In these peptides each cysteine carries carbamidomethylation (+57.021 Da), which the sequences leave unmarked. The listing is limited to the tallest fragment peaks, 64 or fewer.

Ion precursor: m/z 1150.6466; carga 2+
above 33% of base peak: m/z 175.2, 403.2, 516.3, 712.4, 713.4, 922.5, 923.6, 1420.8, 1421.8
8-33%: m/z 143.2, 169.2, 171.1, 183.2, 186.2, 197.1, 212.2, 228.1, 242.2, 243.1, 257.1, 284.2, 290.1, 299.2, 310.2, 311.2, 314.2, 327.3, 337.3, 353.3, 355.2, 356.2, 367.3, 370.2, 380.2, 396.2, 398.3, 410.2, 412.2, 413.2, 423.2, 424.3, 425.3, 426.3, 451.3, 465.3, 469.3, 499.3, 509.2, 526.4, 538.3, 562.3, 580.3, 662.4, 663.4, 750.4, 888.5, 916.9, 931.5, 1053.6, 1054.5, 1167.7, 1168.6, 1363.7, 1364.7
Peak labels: 175.2 = y1 | 290.1 = y2 | 403.2 = y3 | 516.3 = y4 | 712.4 = y6 | 922.5 = y8 | 1053.6 = y9 | 1167.7 = y10 | 1363.7 = y12 | 1420.8 = y13 | 171.1 = b2 | 284.2 = b3 | 398.3 = b4 | 469.3 = b5 | 526.4 = b6 | 499.3 = y4-17 | 380.2 = b4-18 | 451.3 = b5-18 | 509.2 = b6-17 | 662.4 = b8-18 | 750.4 = b9-17 | 143.2 = a2 | 370.2 = a4 | 713.4 = y6 13C | 923.6 = y8 13C | 1168.6 = y10 13C | 1421.8 = y13 13C
Candidates:
1. AVINAGPGSLGPVNMPIPVIIDR [99%]
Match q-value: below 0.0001

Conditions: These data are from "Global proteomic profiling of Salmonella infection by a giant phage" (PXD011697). The biological source of the sample is Salmonella phage SPN3US. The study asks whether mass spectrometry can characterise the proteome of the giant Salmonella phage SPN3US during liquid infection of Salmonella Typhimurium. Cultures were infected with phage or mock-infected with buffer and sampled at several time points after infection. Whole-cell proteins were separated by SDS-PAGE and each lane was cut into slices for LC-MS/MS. Recorded for this sample: material: cells; medium: M9CA medium with glucose. Digest: trypsin. MS used: Orbitrap Fusion Lumos. The fragment scans are low resolution (about ±0.5 m/z).